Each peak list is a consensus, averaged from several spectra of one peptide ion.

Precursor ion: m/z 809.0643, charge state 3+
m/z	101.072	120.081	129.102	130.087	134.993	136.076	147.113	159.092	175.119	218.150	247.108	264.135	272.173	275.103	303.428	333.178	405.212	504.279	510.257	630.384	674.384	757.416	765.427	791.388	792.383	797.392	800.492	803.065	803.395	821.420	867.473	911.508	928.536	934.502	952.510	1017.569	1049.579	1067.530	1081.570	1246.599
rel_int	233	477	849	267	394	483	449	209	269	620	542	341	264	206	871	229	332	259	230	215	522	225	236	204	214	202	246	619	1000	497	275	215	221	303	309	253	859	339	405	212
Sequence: QYDDGNWQNTFKQGILLADAK
Conf.: 90%
Formula: C108H161N29O35 | Theoretical neutral mass: 2424.1710 Da | Share of listed intensity explained: 50% | Cleavages seen: 8 of 20 | Order not fixed by the main ion series: Q1-Y2, G5-K12, G14-I15, L16-A18
Fragment annotation: 147.113: y1 +K; 218.150: y2 +A; 333.178: y3 +D; 630.384: y6 +LLA; 800.492: y8 +GI; 928.536: y9 +Q; 952.510: y17^2; 1067.530: y19^2 +DD; 129.102: y1-H2O; 130.087: y1-NH3; 765.427: y14-NH3^2; 275.103: b2-NH3; 101.072: a1; 264.135: a2; 803.065: prec-H2O^3; 803.395: prec-NH3^3; 120.081: F immonium; 136.076: Y immonium; 159.092: W immonium

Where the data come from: The sample was obtained from Escherichia coli. Fragmentation was done with HCD.